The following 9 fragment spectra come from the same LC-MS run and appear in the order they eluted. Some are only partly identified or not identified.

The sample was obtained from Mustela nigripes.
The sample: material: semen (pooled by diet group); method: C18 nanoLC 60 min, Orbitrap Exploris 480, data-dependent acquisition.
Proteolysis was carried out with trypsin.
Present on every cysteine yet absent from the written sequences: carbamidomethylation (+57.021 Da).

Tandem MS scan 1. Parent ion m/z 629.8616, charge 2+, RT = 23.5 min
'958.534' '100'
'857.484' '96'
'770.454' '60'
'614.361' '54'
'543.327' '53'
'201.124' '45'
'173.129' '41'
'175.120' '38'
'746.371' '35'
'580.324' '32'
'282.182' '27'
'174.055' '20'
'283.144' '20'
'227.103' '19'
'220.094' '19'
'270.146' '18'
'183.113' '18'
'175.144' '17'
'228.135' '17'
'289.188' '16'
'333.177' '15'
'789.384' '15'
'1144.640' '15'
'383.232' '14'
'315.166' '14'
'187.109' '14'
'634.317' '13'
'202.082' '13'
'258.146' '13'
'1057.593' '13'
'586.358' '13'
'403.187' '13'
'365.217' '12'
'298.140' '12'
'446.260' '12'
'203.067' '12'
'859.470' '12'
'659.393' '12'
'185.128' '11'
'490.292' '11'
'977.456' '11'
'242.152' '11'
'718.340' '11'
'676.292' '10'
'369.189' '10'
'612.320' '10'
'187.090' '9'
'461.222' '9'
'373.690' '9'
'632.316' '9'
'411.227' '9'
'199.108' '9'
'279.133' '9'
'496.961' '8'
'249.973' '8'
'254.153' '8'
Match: LSVTSGVAPSIAR as its M+1 isotope
Chance of being right: 0.99
Elemental formula: C54H96N16O18 | Monoisotopic mass: 1256.7089 Da | Cleavages seen: 8 of 12 | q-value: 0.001 | Order not shown by the fragments: G6-V7, P9-A12
Matched peaks: 175.120 (y1), 543.327 (y5), 614.361 (y6), 770.454 (y8), 857.484 (y9), 958.534 (y10), 1057.593 (y11), 1144.640 (y12), 201.124 (b2), 183.113 (b2-H2O), 282.182 (b3-H2O), 383.232 (b4-H2O), 173.129 (a2), 185.128 (internal IA), 187.109 (internal SV), 228.135 (internal GVA), 315.166 (internal SGVA)

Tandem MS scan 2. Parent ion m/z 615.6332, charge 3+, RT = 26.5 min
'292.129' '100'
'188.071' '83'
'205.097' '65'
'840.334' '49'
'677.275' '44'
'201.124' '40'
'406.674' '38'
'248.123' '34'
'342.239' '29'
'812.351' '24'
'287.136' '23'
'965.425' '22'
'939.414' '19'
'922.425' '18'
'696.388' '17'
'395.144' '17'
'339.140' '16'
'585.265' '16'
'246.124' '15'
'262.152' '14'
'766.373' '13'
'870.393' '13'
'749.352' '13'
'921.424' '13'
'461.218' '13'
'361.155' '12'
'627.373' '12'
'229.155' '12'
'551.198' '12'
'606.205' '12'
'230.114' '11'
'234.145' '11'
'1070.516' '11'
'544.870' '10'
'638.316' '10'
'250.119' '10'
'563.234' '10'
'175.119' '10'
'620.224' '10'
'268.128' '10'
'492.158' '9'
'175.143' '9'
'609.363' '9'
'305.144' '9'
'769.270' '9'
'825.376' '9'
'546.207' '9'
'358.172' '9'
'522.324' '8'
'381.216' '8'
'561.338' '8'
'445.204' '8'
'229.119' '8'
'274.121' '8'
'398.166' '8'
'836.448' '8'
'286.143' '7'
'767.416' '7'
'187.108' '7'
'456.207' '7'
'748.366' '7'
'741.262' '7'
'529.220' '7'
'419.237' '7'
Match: DLLAHENDGLQEQFSK as its M+1 isotope
Chance of being right: 0.90
Elemental formula: C79H122N22O29 | Monoisotopic mass: 1842.8748 Da | Cleavages seen: 6 of 15 | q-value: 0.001 | Order not shown by the fragments: D1-L2, L3-G9, E12-Q13, S15-K16
Matched peaks: 234.145 (y2), 381.216 (y3), 638.316 (y5), 766.373 (y6), 229.119 (b2), 965.425 (b9), 748.366 (y6-H2O), 749.352 (y6-NH3), 201.124 (a2)

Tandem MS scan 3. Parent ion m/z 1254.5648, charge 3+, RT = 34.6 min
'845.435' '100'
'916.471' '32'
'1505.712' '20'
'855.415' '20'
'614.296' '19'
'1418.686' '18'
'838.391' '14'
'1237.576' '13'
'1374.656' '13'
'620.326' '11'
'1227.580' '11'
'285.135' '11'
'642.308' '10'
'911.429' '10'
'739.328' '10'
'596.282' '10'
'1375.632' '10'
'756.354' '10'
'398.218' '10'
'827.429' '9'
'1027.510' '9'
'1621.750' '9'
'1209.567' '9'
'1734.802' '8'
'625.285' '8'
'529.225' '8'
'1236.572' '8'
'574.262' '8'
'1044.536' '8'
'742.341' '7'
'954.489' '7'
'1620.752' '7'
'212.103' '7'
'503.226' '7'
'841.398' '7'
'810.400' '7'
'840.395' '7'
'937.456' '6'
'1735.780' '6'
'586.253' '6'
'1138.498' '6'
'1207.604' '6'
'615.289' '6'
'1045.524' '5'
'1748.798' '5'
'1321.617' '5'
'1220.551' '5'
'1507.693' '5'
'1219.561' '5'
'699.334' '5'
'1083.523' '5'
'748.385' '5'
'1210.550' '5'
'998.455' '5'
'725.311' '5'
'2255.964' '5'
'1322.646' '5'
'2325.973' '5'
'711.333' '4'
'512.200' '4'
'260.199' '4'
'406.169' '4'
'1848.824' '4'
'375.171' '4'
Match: FHLSEPEASTQFMTQNYQDSPNYQAPGAGSSELK as its M+2 isotope
Chance of being right: 0.65
Not ruled out: FHLSEPEASTQFMTQN[+0.9840]YQDSPNYQAPGAGSSELK as its M+1 isotope, probability 0.15; FHLSEPEASTQFMTQNYQ[+0.9840]DSPNYQAPGAGSSELK as its M+1 isotope, probability 0.10; FHLSEPEASTQFMTQ[+0.9840]NYQDSPNYQAPGAGSSELK as its M+1 isotope, probability 0.10
Matched peaks (top candidate): 260.199 (y2), 620.326 (y6), 748.385 (y8), 845.435 (y9), 916.471 (y10), 1044.536 (y11), 1207.604 (y12), 1321.617 (y13), 1418.686 (y14), 1505.712 (y15), 1620.752 (y16), 1748.798 (y17), 285.135 (b2), 398.218 (b3), 614.296 (b5), 711.333 (b6), 840.395 (b7), 911.429 (b8), 998.455 (b9), 1227.580 (b11), 1374.656 (b12), 1734.802 (b15), 1848.824 (b16), 827.429 (y9-H2O), 1027.510 (y11-NH3), 596.282 (b5-H2O), 1209.567 (b11-H2O), 1210.550 (b11-NH3), 212.103 (internal PN), 406.169 (internal QNY), 503.226 (internal PNYQ), 574.262 (internal PNYQA), 841.398 (b7 M+1), 1621.750 (y16 M+1)

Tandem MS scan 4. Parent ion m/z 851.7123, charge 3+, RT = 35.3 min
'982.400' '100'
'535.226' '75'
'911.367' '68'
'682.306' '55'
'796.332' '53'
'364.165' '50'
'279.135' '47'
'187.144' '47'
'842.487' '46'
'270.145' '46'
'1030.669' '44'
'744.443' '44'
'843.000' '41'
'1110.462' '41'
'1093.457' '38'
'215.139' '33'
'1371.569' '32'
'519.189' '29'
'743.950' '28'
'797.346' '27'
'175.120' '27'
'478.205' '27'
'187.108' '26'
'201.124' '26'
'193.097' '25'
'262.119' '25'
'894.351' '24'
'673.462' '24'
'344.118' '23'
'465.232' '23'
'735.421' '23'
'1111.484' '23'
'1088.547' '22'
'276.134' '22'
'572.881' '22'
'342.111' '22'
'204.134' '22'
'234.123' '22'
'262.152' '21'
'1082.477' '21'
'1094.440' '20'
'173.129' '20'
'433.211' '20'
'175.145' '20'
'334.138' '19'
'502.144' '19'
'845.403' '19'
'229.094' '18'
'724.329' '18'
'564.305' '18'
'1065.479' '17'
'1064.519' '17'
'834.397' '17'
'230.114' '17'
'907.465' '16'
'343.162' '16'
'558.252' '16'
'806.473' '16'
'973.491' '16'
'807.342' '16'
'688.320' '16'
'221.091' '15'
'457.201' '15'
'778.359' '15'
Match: VSTYLCTQEVNFQADNFGNCGK as its M+1 isotope
Chance of being right: 0.99
Elemental formula: C108H162N30O38S2 | Monoisotopic mass: 2551.1108 Da | Cleavages seen: 14 of 21 | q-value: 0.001 | Order not shown by the fragments: V1-S2, T3-L5, T7-E9, N11-F12, G21-K22
Matched peaks: 204.134 (y2), 364.165 (y3), 478.205 (y4), 535.226 (y5), 682.306 (y6), 796.332 (y7), 911.367 (y8), 982.400 (y9), 1110.462 (y10), 1371.569 (y12), 187.108 (b2), 564.305 (b5), 724.329 (b6), 1082.477 (b9), 894.351 (y8-NH3), 270.145 (b3-H2O), 433.211 (b4-H2O), 230.114 (internal TQ), 234.123 (internal NF-CO), 262.119 (internal NF), 276.134 (internal FQ), 343.162 (internal EVN), 465.232 (internal STYL), 519.189 (internal CTQE)

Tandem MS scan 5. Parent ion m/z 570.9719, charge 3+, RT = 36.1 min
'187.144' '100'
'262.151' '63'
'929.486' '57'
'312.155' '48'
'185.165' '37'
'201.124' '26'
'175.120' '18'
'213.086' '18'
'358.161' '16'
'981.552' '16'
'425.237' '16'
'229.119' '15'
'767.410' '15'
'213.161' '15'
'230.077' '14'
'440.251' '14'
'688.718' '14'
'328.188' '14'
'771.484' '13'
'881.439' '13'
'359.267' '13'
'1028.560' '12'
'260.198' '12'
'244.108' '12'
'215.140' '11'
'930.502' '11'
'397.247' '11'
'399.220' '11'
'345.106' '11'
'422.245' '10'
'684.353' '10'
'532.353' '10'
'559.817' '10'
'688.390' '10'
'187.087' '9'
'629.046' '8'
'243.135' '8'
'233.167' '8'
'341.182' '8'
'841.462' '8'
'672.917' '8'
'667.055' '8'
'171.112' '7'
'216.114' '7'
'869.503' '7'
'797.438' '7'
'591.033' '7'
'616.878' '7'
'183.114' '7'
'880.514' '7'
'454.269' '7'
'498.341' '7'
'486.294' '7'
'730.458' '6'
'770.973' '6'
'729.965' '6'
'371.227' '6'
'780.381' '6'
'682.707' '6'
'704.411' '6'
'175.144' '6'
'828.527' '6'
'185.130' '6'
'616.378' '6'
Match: GWALDSVTIHNEVLR as its M+1 isotope
Chance of being right: 0.70
Matched peaks: 175.120 (y1), 767.410 (y6), 880.514 (y7), 981.552 (y8), 244.108 (b2), 216.114 (a2)

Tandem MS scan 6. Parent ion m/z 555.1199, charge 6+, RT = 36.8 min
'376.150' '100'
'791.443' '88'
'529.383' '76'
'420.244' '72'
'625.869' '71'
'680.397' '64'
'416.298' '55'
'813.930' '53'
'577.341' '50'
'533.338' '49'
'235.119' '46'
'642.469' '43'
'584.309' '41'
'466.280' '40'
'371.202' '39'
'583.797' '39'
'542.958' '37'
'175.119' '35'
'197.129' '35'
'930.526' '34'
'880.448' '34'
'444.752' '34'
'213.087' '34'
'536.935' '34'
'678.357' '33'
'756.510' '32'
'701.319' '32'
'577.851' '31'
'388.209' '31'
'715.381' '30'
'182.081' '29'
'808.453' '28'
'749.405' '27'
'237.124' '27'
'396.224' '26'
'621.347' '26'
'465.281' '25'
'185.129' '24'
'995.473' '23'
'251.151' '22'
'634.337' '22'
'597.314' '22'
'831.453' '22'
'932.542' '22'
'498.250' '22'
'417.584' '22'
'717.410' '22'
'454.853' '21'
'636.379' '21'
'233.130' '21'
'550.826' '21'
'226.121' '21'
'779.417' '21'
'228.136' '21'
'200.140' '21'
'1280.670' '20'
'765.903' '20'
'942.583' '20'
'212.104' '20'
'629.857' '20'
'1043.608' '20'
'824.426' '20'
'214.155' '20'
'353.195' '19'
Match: KHSLPDLPYDYGALEPHISAQIMQLHHSK
Chance of being right: 0.90
Elemental formula: C150H229N41O43S | Monoisotopic mass: 3324.6714 Da | Cleavages seen: 11 of 28 | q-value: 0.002 | Cleavage: one end was not made by the enzyme | Order not shown by the fragments: K1-S3, P5-D6, Y9-D10, Y11-E15, P16-I22, L25-H26, H27-K29
Matched peaks: 371.202 (y3), 621.347 (y5), 749.405 (y6), 880.448 (y7), 813.930 (y14++), 542.958 (y14+++), 353.195 (b3), 466.280 (b4), 678.357 (b6), 791.443 (b7), 396.224 (b7++), 444.752 (b8++), 583.797 (b10++), 376.150 (internal PYD), 388.209 (internal LHH), 701.319 (internal PDLPYD)

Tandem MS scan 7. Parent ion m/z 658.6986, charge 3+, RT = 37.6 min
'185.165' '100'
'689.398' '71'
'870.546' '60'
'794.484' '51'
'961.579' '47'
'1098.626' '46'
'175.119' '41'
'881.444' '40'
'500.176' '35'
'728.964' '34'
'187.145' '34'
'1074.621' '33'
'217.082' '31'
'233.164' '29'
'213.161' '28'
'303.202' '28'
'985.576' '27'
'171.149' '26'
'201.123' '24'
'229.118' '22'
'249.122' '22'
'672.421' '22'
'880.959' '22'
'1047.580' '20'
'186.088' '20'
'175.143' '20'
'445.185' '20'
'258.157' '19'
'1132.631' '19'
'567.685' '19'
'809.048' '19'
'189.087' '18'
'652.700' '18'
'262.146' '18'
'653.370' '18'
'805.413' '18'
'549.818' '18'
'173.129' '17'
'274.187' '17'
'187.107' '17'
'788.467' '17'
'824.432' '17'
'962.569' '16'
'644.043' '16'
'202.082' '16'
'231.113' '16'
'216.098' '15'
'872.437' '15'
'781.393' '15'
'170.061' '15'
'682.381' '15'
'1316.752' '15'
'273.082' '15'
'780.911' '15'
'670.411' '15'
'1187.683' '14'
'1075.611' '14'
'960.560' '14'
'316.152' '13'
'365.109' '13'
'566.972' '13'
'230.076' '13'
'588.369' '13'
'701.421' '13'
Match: LVSEVEELNTSLAALKEK as its M+1 isotope
Chance of being right: 0.55
Matched peaks: 588.369 (y5), 960.560 (y9), 1074.621 (y10), 1187.683 (y11), 1316.752 (y12), 880.959 (y16++), 213.161 (b2), 872.437 (y16-NH3++), 881.444 (b8-H2O), 185.165 (a2), 652.700 (precursor-NH3+++)

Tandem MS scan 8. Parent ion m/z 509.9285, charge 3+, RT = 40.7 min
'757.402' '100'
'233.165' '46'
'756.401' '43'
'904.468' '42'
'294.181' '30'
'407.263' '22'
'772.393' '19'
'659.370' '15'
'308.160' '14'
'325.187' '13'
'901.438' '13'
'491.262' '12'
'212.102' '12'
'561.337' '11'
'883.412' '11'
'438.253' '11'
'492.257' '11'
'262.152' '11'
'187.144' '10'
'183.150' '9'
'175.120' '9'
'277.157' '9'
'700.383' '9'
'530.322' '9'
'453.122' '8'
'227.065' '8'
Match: NPLTTVEDSYLFK as its M+1 isotope
Chance of being right: 0.99
Elemental formula: C70H107N15O23 | Monoisotopic mass: 1525.7664 Da | Cleavages seen: 6 of 12 | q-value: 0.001 | Order not shown by the fragments: N1-P2, T4-V6, D8-Y10, F12-K13
Matched peaks: 294.181 (y2), 407.263 (y3), 772.393 (y6), 901.438 (y7), 212.102 (b2), 325.187 (b3), 277.157 (y2-NH3), 883.412 (y7-H2O), 308.160 (b3-NH3)

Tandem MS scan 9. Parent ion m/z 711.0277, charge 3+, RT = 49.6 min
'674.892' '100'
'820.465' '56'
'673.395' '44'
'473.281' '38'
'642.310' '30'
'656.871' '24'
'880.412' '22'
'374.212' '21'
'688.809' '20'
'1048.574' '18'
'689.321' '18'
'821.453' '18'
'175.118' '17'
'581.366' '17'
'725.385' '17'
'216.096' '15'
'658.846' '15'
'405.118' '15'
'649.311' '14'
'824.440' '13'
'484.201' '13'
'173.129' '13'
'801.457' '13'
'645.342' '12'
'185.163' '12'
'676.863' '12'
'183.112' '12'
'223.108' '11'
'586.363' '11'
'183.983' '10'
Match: LAQAM[+15.9949]MAFTTDLFSLVAQR as its M+1 isotope
Chance of being right: 0.45
Not ruled out: LAQAMM[+15.9949]AFTTDLFSLVAQR as its M+1 isotope, probability 0.45
Matched peaks (top candidate): 175.118 (y1), 374.212 (y3), 473.281 (y4), 586.363 (y5), 673.395 (y6), 820.465 (y7), 1048.574 (y9)